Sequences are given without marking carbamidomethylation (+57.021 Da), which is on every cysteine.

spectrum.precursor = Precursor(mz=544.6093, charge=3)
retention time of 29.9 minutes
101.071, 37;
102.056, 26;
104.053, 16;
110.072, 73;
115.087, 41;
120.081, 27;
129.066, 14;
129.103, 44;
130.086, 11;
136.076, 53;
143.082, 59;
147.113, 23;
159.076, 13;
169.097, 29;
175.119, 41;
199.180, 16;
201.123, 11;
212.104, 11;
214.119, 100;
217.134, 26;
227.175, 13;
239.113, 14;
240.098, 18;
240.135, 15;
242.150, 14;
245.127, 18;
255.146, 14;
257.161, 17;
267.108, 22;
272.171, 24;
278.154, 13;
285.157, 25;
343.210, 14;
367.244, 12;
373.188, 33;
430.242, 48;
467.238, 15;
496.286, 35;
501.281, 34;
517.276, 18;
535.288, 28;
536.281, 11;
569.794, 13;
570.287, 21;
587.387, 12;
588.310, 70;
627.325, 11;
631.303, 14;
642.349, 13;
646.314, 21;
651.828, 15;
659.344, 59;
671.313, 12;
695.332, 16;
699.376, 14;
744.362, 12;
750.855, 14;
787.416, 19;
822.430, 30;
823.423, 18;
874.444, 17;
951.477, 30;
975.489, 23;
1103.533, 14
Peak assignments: 175.119 is y1 | 272.171 is y2 | 343.210 is y3 | 430.242 is y4 | 501.281 is y5 | 588.310 is y6 | 659.344 is y7 | 787.416 is y8 | 874.444 is y9 | 975.489 is y10 | 1103.533 is y11 | 143.082 is b2 | 214.119 is b3 | 285.157 is b4 | 255.146 is y2-NH3 | 115.087 is a2 | 257.161 is a4 | 240.135 is internal-AAP | 373.188 is internal-PFQ | 101.071 is imm(Q) | 120.081 is imm(F)
Sequences that fit:
  AAAAPFQTSQASASAPR - 0.99
Modifications: none; Molecular formula: C69H110N22O24; Precursor error: -0.2 ppm; Protein: E1A-binding protein p400 (EP400, Q96L91); Residues: 1519-1535; Measured neutral mass: 1630.806 Da

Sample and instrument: This sample is of Homo sapiens origin. The sample: strain: HEK293T; medium: DMEM with 10% fetal calf serum and 2 mM glutamine; method: Q Exactive, HCD, label-free. Proteins were cut into peptides with trypsin. Note that fragmentation was by HCD.